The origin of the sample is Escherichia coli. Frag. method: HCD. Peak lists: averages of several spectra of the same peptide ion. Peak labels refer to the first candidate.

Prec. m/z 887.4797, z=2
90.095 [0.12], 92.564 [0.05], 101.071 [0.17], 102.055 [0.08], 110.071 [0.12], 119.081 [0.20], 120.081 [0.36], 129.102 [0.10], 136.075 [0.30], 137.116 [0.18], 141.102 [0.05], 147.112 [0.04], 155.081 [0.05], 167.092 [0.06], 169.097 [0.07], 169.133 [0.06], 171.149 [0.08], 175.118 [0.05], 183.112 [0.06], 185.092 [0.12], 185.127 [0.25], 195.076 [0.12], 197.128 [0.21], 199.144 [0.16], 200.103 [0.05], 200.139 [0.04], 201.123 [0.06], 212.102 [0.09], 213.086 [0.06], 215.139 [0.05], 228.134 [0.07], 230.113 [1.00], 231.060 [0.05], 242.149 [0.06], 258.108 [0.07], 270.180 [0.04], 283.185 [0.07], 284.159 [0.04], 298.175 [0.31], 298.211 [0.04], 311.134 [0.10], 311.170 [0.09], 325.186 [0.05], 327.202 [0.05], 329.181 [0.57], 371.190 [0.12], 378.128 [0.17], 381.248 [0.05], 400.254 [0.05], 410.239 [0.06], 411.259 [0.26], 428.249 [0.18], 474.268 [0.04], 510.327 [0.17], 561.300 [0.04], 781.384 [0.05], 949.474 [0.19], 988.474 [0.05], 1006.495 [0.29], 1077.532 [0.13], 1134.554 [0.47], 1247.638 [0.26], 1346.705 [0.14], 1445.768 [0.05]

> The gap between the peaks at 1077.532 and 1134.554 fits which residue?
That is a gap of 57.022, so it matches glycine (G) (residue mass 57.021).

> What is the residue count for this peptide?
18 residues long.

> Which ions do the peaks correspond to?
101.071  Imm-Q
120.081  Imm-F
136.075  Imm-Y
141.102  PA-CO internal
155.081  GP internal
169.097  PA internal
171.149  VV-CO internal
185.127  y1
199.144  VV internal
200.139  QV-CO internal
212.102  b2-H2O
213.086  b2-NH3
228.134  QV internal
230.113  b2
242.149  LGA internal
270.180  VLG internal
298.211  VVV internal
311.170  b3-H2O
327.202  QVV internal
329.181  b3
400.254  a4
410.239  b4-H2O
428.249  b4
474.268  y4
561.300  y5
781.384  y7
949.474  y9
1006.495  y10
1077.532  y11
1134.554  y12
1247.638  y13
1346.705  y14
1445.768  y15

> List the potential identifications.
- TQVVVLGAGPAGYSAAFR[+10.0083]: 99%